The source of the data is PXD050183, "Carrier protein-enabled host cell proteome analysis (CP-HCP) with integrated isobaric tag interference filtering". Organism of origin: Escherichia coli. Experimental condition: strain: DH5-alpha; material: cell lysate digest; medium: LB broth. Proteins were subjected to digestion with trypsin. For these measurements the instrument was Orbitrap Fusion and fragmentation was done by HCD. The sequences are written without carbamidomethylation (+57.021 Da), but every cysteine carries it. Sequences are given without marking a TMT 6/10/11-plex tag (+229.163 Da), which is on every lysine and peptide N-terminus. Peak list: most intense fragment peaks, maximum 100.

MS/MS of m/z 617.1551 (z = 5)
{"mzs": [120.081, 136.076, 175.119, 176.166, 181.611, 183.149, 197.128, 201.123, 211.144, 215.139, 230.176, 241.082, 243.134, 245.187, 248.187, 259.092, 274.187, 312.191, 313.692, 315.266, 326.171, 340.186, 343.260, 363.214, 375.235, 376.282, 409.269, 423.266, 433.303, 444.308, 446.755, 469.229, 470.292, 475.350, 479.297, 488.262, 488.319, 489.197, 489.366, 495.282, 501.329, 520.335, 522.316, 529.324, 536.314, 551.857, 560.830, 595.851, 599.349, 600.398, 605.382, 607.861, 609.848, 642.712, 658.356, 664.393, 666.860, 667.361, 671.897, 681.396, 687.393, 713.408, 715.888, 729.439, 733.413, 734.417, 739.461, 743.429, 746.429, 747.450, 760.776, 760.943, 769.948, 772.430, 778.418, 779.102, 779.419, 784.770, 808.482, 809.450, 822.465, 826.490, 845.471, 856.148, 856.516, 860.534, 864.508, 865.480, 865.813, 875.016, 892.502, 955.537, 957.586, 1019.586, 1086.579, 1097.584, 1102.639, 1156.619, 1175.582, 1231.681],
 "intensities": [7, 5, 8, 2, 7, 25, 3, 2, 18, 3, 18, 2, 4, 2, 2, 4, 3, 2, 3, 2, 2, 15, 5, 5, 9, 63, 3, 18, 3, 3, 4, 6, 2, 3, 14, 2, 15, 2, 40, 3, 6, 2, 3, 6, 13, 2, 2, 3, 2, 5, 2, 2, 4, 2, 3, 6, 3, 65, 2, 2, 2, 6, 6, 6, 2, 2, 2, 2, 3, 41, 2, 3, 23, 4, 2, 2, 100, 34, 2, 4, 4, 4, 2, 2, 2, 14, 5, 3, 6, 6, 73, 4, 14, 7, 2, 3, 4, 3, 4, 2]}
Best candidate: EEKPEFDPILLRPVDDLELTVR
Conf.: 99%
Modifications: only the fixed ones
Elemental formula: C134[13C]8H231N31[15N]2O42
Theoretical neutral mass: 3080.7163 Da
Intensity explained: 29%
Bonds covered: 16 of 21
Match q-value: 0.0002
Peaks accounted for: 120.081: imm F | 175.119: y_1 | 274.187: y_2 | 326.171: internal DPI | 375.235: y_3 | 423.266: b_3^2 | 488.262: b_2 | 488.319: y_4 | 489.197: internal PEFD | 536.314: b_5^2 | 599.349: y_5-H2O | 609.848: b_6^2 | 642.712: b_12^3 | 658.356: b_7-H2O^2 | 667.361: b_7^2 | 713.408: y_12^2 | 715.888: b_8^2 | 746.429: b_15^3 | 760.943: y_13-H2O^2 | 769.948: y_13^2 | 772.430: b_9^2 | 784.770: b_16^3 | 822.465: b_17^3 | 826.490: y_14^2 | 845.471: y_7 | 865.480: b_18^3 | 865.813: b_18^3 M+1 | 875.016: y_15^2 | 1156.619: y_10